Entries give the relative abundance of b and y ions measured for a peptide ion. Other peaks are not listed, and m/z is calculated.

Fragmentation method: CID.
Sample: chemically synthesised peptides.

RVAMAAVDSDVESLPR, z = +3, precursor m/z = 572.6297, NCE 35
175.119  3 [y1]
193.132  1 [y3 2+]
256.177  1 [b2]
265.149  1 [b5 2+]
272.172  71 [y2]
301.169  3 [y5 2+]
327.214  1 [b3]
350.202  14 [b7 2+]
350.703  14 [y6 2+]
385.256  26 [y3]
407.716  5 [b8 2+]
408.217  5 [y7 2+]
451.232  16 [b9 2+]
451.733  16 [y8 2+]
458.254  4 [b4]
472.288  52 [y4]
508.745  23 [b10 2+]
509.246  17 [y9 2+]
529.292  6 [b5]
558.279  47 [b11 2+]
558.780  37 [y10 2+]
594.299  1 [y11 2+]
600.329  21 [b6]
601.330  66 [y5]
622.801  43 [b12 2+]
629.817  1 [y12 2+]
666.317  49 [b13 2+]
695.338  1 [y13 2+]
699.397  26 [b7]
700.399  32 [y6]
722.859  100 [b14 2+]
771.385  15 [b15 2+]
780.390  1 [y15 2+]
814.424  7 [b8]
815.426  8 [y7]
901.456  3 [b9]
902.458  6 [y8]
1016.483  14 [b10]
1017.485  11 [y9]
1115.551  1 [b11]
1116.553  1 [y10]
1331.626  1 [b13]

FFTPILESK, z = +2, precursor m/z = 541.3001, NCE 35
234.145  7 [y2]
238.639  1 [y4 2+]
295.144  36 [b2]
295.181  36 [y5 2+]
343.708  1 [y6 2+]
363.187  3 [y3]
394.232  10 [y7 2+]
396.192  39 [b3]
467.766  1 [y8 2+]
476.271  3 [y4]
493.245  1 [b4]
589.356  2 [y5]
606.329  2 [b5]
686.408  61 [y6]
719.413  2 [b6]
787.456  100 [y7]
848.455  7 [b7]
934.524  3 [y8]
935.487  2 [b8]

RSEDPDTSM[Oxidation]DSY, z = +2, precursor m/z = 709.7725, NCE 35
244.140  1 [b2]
269.113  5 [y2]
350.648  1 [b6 2+]
373.183  4 [b3]
384.140  3 [y3]
401.172  1 [b7 2+]
488.210  44 [b4]
518.206  2 [b9 2+]
531.176  5 [y4]
575.719  6 [b10 2+]
585.263  1 [b5]
618.208  15 [y5]
619.236  100 [b11 2+]
700.290  41 [b6]
719.255  5 [y6]
801.337  19 [b7]
834.282  1 [y7]
888.369  9 [b8]
931.335  27 [y8]
1035.405  17 [b9]
1046.362  5 [y9]
1150.432  11 [b10]
1175.405  1 [y10]
1237.464  5 [b11]